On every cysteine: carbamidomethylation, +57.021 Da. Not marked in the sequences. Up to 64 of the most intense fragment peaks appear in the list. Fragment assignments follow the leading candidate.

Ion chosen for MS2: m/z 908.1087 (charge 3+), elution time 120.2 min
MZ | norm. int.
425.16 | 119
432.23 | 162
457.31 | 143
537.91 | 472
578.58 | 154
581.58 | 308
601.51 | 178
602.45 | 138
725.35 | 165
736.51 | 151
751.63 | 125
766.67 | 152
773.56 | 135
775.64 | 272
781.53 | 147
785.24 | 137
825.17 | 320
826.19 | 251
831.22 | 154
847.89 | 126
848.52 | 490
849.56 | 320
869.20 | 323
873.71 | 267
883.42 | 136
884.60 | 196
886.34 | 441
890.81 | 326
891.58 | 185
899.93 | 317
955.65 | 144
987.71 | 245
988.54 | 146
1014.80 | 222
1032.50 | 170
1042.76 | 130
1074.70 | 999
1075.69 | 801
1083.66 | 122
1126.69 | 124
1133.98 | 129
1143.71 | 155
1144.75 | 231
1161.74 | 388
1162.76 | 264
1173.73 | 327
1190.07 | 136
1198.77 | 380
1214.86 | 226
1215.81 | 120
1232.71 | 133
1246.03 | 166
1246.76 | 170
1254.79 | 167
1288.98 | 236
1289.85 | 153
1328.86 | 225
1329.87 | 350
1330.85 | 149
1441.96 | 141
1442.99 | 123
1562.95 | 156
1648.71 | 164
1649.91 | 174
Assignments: {"y6": 751.63, "y7": 848.52, "y7 2+": 425.16, "y10": 1161.74, "y10 2+": 581.58, "y13 2+": 775.64, "y20 2+": 1133.98, "y22 2+": 1254.79, "b4": 457.31, "b9": 987.71, "b11": 1173.73, "b14 2+": 781.53, "b16 2+": 873.71, "b23 2+": 1288.98, "y10-H2O": 1143.71, "y13-H2O 2+": 766.67, "y9 2+ or b10 2+": 537.91, "y14 2+ or b15 2+": 825.17, "y9 or b10": 1074.70, "y7 isotope": 849.56, "b9 isotope": 988.54, "y10 isotope": 1162.76}
Proposed peptide: TILETDSNLSVDCLSPEPSEQFIK
Confidence: 0.90
Next best: -
Chemical formula: C117H188N28O44S
Error: -0.4 ppm
Explained intensity: 42%
Source protein: Transcriptional regulatory protein ComA (comA, P14204)
Location: 19-42
Organism: Bacillus subtilis
Precursor neutral mass: 2721.304 Da
Order not fixed by the main ion series: T1-I2, L3-E4, T5-L9, S10-V11, D12-L14, S15-P16, S19-I23

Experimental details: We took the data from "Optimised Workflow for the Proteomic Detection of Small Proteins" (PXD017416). Sample from Bacillus subtilis subsp. subtilis str. 168. Conditions of this sample: strain: 168 trp+; material: cells; extract: trypsin digest; method: LTQ Orbitrap Elite, CID. The peptides result from digestion with trypsin. Fragmentation used: CID. MS2 resolution: low (0.5 m/z tolerance).